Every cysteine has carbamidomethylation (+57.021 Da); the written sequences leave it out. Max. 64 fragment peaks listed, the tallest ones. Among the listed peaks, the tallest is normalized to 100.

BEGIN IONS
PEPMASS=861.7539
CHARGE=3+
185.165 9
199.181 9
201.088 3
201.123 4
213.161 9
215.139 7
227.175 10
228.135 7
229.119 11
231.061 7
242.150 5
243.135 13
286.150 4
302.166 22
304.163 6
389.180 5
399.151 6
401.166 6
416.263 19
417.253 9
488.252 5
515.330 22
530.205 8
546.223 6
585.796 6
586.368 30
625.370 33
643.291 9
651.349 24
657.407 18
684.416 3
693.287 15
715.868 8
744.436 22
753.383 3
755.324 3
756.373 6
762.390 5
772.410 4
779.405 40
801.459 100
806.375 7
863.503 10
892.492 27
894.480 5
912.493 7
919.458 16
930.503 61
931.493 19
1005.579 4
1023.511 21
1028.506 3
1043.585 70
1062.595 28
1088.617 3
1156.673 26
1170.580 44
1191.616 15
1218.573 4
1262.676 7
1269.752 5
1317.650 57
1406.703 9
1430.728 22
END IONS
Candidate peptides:
1) DDAVELIEYEGSAEGLIQSFIER, probability 99%
Molecular formula: C113H175N27O42
Precursor error: +0.4 ppm
Explained intensity: 21%
Cleavages seen: 15 of 22
Source protein: Dipeptidyl peptidase 3 (dpp3, Q6DI20)
Protein positions: 681-703
Taxon: Danio rerio
Neutral mass: 2582.240 Da
Order not fixed by the main ion series: A3-V4, E8-E10, G11-S12, S19-F20, E22-R23
Fragment ions: y6+ at 779.41 | y9+ at 1062.60 | y7+ at 892.49 | y5+ at 651.35 | y10+ at 1191.62 | y3+ at 417.25 | y13+ at 1406.70 | b6+ at 643.29 | b5+ at 530.21 | y11+ at 1262.68 | b2+ at 231.06 | b4+ at 401.17 | y2+ at 304.16 | b7+ at 756.37 | y6-NH3+ at 762.39 | y8+ at 1005.58 | y2-H2O+ at 286.15

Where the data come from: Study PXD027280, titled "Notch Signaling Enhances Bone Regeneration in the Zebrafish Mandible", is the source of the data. Material from Danio rerio was analysed. Cleavage enzyme: trypsin. The mass spectrometer used for acquisition was Q Exactive HF. Charge deconvolution was applied to those fragments whose charge was readable.